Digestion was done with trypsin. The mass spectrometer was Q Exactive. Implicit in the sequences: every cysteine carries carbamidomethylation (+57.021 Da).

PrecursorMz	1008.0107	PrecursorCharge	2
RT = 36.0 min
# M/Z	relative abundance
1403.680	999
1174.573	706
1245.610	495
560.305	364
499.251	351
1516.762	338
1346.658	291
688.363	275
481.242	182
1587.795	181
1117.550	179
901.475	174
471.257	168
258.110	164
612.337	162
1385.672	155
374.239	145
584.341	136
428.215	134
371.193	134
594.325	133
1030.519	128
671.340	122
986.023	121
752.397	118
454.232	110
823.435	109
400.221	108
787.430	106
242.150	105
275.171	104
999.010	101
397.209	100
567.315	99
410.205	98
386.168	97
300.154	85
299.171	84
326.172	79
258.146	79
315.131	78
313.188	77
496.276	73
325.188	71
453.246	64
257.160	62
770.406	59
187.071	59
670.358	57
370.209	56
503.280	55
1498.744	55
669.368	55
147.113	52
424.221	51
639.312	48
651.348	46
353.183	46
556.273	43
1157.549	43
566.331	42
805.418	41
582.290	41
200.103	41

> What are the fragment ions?
147.11 -> y1+, 187.07 -> GE internal, 242.15 -> b3+, 257.16 -> y2-H2O+, 258.11 -> GEA internal, 258.15 -> y2-NH3+, 275.17 -> y2+, 299.17 -> b4+, 300.15 -> LGE internal, 315.13 -> QGE internal, 371.19 -> ALGE internal, 374.24 -> y3+, 400.22 -> a5+, 410.21 -> b5-H2O+, 428.22 -> b5+, 471.26 -> a6+, 481.24 -> b6-H2O+, 499.25 -> b6+, 503.28 -> y4+, 560.31 -> y5+, 584.34 -> a7+, 594.33 -> b7-H2O+, 612.34 -> b7+, 651.35 -> b8-H2O+, 670.36 -> y6-H2O+, 671.34 -> y6-NH3+, 688.36 -> y6+, 752.40 -> b9-H2O+, 770.41 -> b9+, 787.43 -> y7+, 823.44 -> b10-H2O+, 901.48 -> y8+, 999.01 -> parent-H2O++, 1030.52 -> y9+, 1117.55 -> y10+, 1157.55 -> y11-NH3+, 1174.57 -> y11+, 1245.61 -> y12+, 1346.66 -> y13+, 1385.67 -> y14-H2O+, 1403.68 -> y14+, 1498.74 -> y15-H2O+, 1516.76 -> y15+, 1587.80 -> y16+

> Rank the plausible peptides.
GALGEALGTAGSENVQGEVQK
Confidence: near certain, 99%
Close rivals: none

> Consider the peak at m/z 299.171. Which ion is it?
Peak at m/z 299.171, assigned b4+: the first 4 residues (GALG), charge 1+.

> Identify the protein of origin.
Fructose-1,6-bisphosphatase class 1 (fbp, A0A8I1AG11, Burkholderia cepacia), residues 48 to 68; it is shared, with other genes numbering 2.

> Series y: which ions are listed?
y1, y2, y3, y4, y5, y6, y7, y8, y9, y10, y11, y12, y13, y14, y15 and y16.

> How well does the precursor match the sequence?
m/z (calc) = 1008.0056; error = +5.0 ppm.